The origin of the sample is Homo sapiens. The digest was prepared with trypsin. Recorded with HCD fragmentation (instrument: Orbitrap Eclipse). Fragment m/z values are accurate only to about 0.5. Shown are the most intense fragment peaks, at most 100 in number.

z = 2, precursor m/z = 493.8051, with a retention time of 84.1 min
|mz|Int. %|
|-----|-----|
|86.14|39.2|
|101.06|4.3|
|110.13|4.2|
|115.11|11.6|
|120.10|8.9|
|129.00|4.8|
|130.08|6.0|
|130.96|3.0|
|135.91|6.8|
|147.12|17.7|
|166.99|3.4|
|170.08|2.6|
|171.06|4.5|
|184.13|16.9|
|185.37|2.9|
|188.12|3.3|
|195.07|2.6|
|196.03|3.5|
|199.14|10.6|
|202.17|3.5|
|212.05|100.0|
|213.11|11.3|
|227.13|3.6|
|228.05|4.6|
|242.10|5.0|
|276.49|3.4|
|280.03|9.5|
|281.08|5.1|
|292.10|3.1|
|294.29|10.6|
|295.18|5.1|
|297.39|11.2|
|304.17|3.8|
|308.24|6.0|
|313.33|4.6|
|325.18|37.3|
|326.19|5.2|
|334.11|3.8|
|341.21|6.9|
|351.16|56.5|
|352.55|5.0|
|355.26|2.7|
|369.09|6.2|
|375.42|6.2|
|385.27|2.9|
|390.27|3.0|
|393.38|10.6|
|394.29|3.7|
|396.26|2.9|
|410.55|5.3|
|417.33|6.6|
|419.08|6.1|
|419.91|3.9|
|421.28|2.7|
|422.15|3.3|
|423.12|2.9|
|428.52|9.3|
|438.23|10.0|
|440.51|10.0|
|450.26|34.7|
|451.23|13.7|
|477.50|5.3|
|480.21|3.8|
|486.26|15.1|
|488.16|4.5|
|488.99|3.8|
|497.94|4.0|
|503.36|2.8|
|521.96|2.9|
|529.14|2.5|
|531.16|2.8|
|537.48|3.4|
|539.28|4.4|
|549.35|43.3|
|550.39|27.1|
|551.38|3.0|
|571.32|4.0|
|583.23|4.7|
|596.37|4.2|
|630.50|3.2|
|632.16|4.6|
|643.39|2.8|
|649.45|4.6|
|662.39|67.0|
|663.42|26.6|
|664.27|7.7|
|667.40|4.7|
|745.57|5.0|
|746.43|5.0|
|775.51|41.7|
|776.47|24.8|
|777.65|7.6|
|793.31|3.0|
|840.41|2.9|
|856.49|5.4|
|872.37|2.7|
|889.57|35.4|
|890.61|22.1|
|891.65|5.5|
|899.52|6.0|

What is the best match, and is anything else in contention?
PNILVVGFK
Estimated confidence: very high

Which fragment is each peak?
147.12 = y1; 294.29 = y2; 351.16 = y3; 450.26 = y4; 549.35 = y5; 662.39 = y6; 775.51 = y7; 889.57 = y8; 212.05 = b2; 325.18 = b3; 438.23 = b4; 840.41 = b8; 130.08 = y1-NH3; 195.07 = b2-NH3; 308.24 = b3-NH3; 421.28 = b4-NH3; 184.13 = a2; 86.14 = L/I immonium; 120.10 = F immonium; 451.23 = y4 M+1; 663.42 = y6 M+1; 776.47 = y7 M+1; 890.61 = y8 M+1

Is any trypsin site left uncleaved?
None.

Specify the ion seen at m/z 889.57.
That peak, m/z 889.57, is y8: the last 8 residues (NILVVGFK), charge 1+.